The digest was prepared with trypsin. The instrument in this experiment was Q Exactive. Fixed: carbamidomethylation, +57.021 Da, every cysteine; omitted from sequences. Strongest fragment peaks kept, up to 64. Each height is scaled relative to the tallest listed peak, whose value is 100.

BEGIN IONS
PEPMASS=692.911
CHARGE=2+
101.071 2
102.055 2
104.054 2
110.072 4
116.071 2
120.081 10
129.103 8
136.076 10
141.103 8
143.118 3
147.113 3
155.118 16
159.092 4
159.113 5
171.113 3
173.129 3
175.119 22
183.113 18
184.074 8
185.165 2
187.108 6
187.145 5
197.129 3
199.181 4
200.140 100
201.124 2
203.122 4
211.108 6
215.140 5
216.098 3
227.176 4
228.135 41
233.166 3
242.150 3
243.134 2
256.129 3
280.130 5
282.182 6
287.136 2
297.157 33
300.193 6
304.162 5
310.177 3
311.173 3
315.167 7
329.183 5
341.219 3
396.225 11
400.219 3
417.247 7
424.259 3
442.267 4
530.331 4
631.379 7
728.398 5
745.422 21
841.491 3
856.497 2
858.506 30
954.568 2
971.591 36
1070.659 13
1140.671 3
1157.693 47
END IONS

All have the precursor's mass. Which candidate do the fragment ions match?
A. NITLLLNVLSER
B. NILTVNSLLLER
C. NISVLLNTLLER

C, that is, NISVLLNTLLER. Tally of matched b and y ions: 6 for A, 8 for B and 12 for C.

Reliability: very high
Fragment ions: 175.119 (y1) | 304.162 (y2) | 417.247 (y3) | 530.331 (y4) | 631.379 (y5) | 745.422 (y6) | 858.506 (y7) | 971.591 (y8) | 1070.659 (y9) | 1157.693 (y10) | 228.135 (b2) | 315.167 (b3) | 287.136 (y2-NH3) | 400.219 (y3-NH3) | 728.398 (y6-NH3) | 954.568 (y8-NH3) | 1140.671 (y10-NH3) | 211.108 (b2-NH3) | 297.157 (b3-H2O) | 396.225 (b4-H2O) | 200.140 (a2) | 159.113 (int. SV-CO) | 173.129 (int. IS-CO) | 183.113 (int. IS-H2O) | 187.108 (int. SV) | 187.145 (int. TL-CO) | 197.129 (int. TL-H2O) | 199.181 (int. LL-CO) | 201.124 (int. IS) | 215.140 (int. TL) | 216.098 (int. NT) | 227.176 (int. LL) | 243.134 (int. LE) | 282.182 (int. ISV-H2O) | 300.193 (int. ISV) | 311.173 (int. LNT-H2O) | 329.183 (int. LNT) | 341.219 (int. LLN) | 442.267 (int. LLNT) | 102.055 (immonium E)